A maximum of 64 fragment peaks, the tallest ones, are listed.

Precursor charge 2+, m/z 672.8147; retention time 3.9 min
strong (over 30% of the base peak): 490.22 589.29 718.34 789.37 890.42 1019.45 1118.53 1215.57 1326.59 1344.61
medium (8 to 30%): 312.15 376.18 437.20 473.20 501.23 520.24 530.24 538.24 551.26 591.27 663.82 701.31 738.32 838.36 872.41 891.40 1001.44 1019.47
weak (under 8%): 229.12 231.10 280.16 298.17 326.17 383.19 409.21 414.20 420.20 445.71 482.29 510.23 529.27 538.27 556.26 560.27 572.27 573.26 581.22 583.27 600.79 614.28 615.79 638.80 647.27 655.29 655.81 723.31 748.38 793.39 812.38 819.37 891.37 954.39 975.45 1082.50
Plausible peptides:
#1 EPVETAEVNNDK	99%
Modified residues: none
Elemental formula: C55H89N15O24
Theoretical neutral mass: 1343.6205 Da
Intensity explained: 64%
Precursor neutral mass: 1343.615 Da
Explained peaks: 229.12: int VE, 231.10: int ET, 298.17: a3+, 326.17: b3+, 376.18: y3+, 414.20: int AEVN, 437.20: b4-H2O+, 445.71: y8++, 473.20: y4-NH3+, 490.22: y4+, 501.23: y9-H2O++, 510.23: y9++, 538.24: b5-H2O+, 551.26: y10-NH3++, 556.26: b5+, 572.27: y5-NH3+, 589.29: y5+, 663.82: p-H2O++, 701.31: y6-NH3+, 718.34: y6+, 738.32: b7-H2O+, 789.37: y7+, 872.41: y8-H2O+, 890.42: y8+, 1001.44: y9-H2O+, 1019.47: y9+, 1118.53: y10+, 1215.57: y11+

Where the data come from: The sample was prepared from Mus musculus. The study asks which proteins interact with or lie close to the radial spoke 3 protein CFAP91 in mouse testis and sperm. Testis lysates from wild-type mice and from Cfap91 knockout mice rescued with a CFAP91-BioID2-3xFLAG transgene were immunoprecipitated with anti-FLAG. Sperm from the same genotypes were biotin-labelled and streptavidin pull-downs were analysed by LC-MS/MS. The digestion used trypsin.